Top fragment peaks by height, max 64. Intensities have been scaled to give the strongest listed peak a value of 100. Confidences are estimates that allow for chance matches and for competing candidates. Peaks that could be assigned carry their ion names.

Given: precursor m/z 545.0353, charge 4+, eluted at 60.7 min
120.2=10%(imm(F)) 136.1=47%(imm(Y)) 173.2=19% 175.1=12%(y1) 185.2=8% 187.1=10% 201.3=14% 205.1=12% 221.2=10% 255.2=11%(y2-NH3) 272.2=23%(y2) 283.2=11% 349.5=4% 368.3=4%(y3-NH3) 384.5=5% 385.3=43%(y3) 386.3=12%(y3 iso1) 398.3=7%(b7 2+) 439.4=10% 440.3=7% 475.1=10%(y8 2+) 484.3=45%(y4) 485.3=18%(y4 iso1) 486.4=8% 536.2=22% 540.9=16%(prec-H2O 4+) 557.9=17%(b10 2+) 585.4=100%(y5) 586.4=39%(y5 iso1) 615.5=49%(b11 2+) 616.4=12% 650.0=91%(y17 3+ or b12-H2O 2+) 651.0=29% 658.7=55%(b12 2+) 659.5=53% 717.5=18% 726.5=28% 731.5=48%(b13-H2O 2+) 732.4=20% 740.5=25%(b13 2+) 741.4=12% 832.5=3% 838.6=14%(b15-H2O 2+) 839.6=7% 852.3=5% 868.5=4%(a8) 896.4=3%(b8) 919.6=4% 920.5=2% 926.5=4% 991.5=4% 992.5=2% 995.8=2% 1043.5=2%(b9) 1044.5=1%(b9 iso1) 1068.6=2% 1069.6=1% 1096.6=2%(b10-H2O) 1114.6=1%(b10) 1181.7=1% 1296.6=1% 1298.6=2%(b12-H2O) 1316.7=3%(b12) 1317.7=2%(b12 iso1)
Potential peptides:
1. MVVRGDHTFADSYITVLPR: confident
Modifications: none; Molecular formula: C97H153N27O28S; Monoisotopic mass: 2176.1099 Da; Mass error: +1.0 ppm; Intensity explained: 67%; Backbone bonds with an ion: 12 of 18; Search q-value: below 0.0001; Precursor neutral mass: 2176.112 Da

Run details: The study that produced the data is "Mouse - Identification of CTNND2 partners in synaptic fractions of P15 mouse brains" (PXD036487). Species sampled: Mus musculus. The sample: strain: Swiss; material: brain synaptic membrane fraction; time: postnatal day 15. Proteolytic enzyme: trypsin. Fragment spectra were generated by HCD and measured on Orbitrap Fusion. Fragment masses are of low resolution, good to about 0.5 m/z.